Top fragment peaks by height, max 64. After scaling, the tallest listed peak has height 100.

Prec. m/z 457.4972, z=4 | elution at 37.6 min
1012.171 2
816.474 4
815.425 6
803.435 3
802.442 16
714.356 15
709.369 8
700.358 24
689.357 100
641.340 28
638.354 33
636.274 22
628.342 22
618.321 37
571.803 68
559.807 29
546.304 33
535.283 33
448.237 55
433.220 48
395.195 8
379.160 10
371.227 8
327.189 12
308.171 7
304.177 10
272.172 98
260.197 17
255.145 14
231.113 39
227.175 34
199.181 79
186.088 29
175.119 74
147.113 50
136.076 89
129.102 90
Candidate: RFELYFRGPSSSKPR
Confidence in the match: 99%
Molecular formula: C83H127N25O22 | Precursor error: +0.5 ppm | Explained intensity: 41% | Protein match: DNA replication licensing factor MCM7 (Mcm7, Q61881) | Species: Mus musculus | Measured neutral mass: 1825.960 Da | Order not shown by the fragments: R1-F2, F6-G8, P9-S12
Ions assigned: Imm-Y at 136.076, y1 at 175.119, y2-NH3 at 255.145, y2 at 272.172, b2 at 304.177, b3 at 433.220, b8++ at 535.283, b4 at 546.304, y10++ at 559.807, b10-H2O++ at 618.321, y11++ at 641.340, b5 at 709.369, b12++ at 714.356

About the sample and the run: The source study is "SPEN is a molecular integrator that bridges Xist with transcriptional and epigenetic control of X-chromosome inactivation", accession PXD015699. The sample was prepared from Mus musculus. Recorded for this sample: material: nuclear extract; extract: GFP-trap immunoprecipitate. Digestion protease: trypsin. Peptides were fragmented with HCD and the spectra were recorded on Q Exactive HF-X.